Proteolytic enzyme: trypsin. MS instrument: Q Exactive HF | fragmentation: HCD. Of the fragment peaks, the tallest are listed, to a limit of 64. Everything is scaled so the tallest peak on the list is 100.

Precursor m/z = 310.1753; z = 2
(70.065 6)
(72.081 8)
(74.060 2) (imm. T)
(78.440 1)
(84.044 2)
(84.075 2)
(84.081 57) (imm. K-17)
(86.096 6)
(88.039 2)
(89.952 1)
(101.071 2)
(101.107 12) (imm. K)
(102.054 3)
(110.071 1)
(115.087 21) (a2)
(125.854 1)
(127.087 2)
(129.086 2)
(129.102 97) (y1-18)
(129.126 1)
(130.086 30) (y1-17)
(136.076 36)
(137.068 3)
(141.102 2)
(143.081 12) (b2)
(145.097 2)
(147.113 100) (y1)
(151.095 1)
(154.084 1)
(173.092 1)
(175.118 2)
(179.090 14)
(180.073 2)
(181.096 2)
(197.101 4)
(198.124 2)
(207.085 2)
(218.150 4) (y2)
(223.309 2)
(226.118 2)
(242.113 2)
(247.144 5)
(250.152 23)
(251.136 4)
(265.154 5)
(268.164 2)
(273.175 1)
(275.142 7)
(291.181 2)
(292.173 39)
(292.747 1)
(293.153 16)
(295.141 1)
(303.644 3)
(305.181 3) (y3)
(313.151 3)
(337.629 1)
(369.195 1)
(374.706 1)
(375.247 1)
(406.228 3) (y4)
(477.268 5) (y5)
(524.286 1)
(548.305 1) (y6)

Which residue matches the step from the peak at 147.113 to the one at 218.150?
They sit 71.037 apart, and that matches alanine (A) (residue mass 71.037).

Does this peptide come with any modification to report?
Nope.

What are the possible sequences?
{"AAATSAK": 0.90}